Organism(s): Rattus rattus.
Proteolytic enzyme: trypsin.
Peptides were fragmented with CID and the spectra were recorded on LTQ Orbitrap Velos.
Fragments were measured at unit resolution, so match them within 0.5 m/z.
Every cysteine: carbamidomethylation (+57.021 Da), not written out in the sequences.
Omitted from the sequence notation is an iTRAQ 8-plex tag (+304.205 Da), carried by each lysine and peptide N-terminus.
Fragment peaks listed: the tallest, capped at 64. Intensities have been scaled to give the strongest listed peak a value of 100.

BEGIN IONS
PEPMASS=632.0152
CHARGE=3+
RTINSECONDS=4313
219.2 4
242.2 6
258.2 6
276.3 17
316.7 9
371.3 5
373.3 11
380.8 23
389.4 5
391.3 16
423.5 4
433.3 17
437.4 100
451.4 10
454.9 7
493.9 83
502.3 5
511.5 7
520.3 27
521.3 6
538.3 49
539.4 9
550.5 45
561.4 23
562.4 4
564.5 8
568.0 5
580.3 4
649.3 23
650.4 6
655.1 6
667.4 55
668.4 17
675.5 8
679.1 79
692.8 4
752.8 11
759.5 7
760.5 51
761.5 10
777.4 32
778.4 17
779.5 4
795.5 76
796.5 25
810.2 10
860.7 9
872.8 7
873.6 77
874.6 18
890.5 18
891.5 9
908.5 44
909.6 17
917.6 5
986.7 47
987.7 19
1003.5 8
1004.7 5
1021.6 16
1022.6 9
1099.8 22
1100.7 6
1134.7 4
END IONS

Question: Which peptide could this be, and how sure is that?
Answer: {"QQAQILLQEFDTR": "99%"}

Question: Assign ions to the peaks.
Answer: y(2)-H2O (258.2); y(2) (276.3); b(3)^2 (316.7); y(3)-H2O (373.3); b(4)^2 (380.8); y(6)-H2O^2 (389.4); y(3) (391.3); b(1) (433.3); b(5)^2 (437.4); y(7)^2 (454.9); b(6)^2 (493.9); y(8)^2 (511.5); y(4)-H2O (520.3); y(4)-H2O+i (521.3); y(4) (538.3); y(4)+i (539.4); b(7)^2 (550.5); b(2) (561.4); b(2)+i (562.4); y(9)^2 (568.0); y(5)-H2O (649.3); y(5) (667.4); y(5)+i (668.4); b(9)^2 (679.1); b(10)^2 (752.8); b(4) (760.5); b(4)+i (761.5); y(6) (795.5); y(6)+i (796.5); b(11)^2 (810.2); b(12)^2 (860.7); b(5) (873.6); b(5)+i (874.6); y(7)-H2O (890.5); y(7)-H2O+i (891.5); y(7) (908.5); y(7)+i (909.6); b(6) (986.7); b(6)+i (987.7); y(8)-H2O (1003.5); y(8)-H2O+i (1004.7); y(8) (1021.6); y(8)+i (1022.6); b(7) (1099.8); b(7)+i (1100.7); y(9) (1134.7)

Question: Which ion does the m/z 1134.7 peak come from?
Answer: m/z 1134.7 is due to y(9), that is, the last 9 residues (ILLQEFDTR), charge 1+.